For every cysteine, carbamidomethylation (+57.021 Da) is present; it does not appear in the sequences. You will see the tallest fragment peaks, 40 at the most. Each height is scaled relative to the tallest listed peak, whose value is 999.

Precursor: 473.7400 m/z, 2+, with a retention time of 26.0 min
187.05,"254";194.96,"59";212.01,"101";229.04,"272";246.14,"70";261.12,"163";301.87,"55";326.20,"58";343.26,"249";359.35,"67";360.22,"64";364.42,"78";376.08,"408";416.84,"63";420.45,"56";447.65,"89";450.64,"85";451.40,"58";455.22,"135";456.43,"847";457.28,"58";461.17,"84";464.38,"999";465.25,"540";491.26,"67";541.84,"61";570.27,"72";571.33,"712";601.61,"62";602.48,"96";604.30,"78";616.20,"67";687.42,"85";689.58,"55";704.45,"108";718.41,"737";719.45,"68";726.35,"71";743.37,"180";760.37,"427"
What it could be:
1. NNFDLRPA (confident)
Modified residues: none | Formula: C41H63N13O13 | Calculated monoisotopic mass: 945.4668 Da | Precursor error: -1.5 ppm | Explained intensity: 71% | Bond coverage: 6 of 7 | Protein match: S-adenosylmethionine synthase (metK, P54419) | Taxon: Bacillus subtilis | Neutral mass: 945.465 Da | Residues the ladder does not order: P7-A8
Peak labels: y2 (187.05), b2-NH3 (212.01), b2 (229.04), y3-NH3 (326.20), y3 (343.26), b3 (376.08), y7++ (416.84), y4 (456.43), y4 13C (457.28), prec-H2O++ (464.38), b4 (491.26), y5 (571.33), b5 (604.30), y6 (718.41), y6 13C (719.45), b6-NH3 (743.37), b6 (760.37)

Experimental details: Source organism: Bacillus subtilis subsp. subtilis str. 168. Experimental condition: strain: 168 trp+; material: cells (intracellular proteins); extract: Lys-C digest; method: LTQ Orbitrap Elite, CID. For these spectra the fragmentation method was CID. The fragment scans are low resolution (about ±0.5 m/z).